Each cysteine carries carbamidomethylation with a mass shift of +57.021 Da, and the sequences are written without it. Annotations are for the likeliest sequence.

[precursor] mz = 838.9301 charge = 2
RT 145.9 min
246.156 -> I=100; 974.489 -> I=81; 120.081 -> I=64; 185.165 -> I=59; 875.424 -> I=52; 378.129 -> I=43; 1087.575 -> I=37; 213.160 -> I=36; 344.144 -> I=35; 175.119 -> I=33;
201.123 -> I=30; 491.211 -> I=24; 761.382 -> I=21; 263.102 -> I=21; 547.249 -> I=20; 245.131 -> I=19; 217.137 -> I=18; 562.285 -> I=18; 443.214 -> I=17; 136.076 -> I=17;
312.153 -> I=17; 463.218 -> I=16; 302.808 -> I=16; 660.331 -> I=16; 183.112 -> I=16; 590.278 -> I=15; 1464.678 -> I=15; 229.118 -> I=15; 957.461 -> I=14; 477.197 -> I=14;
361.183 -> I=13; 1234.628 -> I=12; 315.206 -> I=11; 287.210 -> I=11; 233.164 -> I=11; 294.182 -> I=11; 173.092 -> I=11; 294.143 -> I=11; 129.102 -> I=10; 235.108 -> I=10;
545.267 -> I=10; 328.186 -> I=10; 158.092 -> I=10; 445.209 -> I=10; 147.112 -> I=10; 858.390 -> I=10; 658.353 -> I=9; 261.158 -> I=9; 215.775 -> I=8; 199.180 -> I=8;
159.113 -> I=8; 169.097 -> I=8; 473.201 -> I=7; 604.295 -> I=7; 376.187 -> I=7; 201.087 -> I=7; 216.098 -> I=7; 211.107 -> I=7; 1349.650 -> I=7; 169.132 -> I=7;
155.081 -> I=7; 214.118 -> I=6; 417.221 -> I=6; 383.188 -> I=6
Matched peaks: y2 at 246.156, y9 at 974.489, immonium F at 120.081, a2 at 185.165, y8 at 875.424, int(DDF) at 378.129, y10 at 1087.575, b2 at 213.160, int(LDD) at 344.144, y1 at 175.119, int(LD-CO) at 201.123, int(LDDF) at 491.211, y7 at 761.382, int(DF) at 263.102, y5 at 547.249, a5 at 562.285, b4 at 443.214, y6 at 660.331, b5 at 590.278, int(LD) at 229.118, y9-NH3 at 957.461, y3 at 361.183, int(FI-CO) at 233.164, int(DF-CO) at 235.108, b3 at 328.186, y1-NH3 at 158.092, y8-NH3 at 858.390, int(FI) at 261.158, y4-NH3 at 473.201, int(DFI) at 376.187, int(NT) at 216.098, int(VN) at 214.118
Assignment: VLDDFIVNTLGEDAR
P(correct): 99%
Formula: C73H117N19O26
Explained intensity: 71%
Bonds covered: 12 of 14
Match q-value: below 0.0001
Protein match: Pyrimidine/purine nucleotide 5'-monophosphate nucleosidase (PMI2297, B4F2E5)
Position in protein: 298-312
Organism: Proteus mirabilis
Measured neutral mass: 1675.846 Da
Residues the ladder does not order: V1-L2, G11-E12

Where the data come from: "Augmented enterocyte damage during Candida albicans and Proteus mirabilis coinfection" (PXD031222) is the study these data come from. Species in the dataset: Candida albicans and Proteus mirabilis HI4320. Experimental condition: strain: HI4320; medium: KBM cell culture medium; treatment: none (unconditioned medium); time: 5 h. Protease used: trypsin. Instrument for these spectra: Q Exactive HF.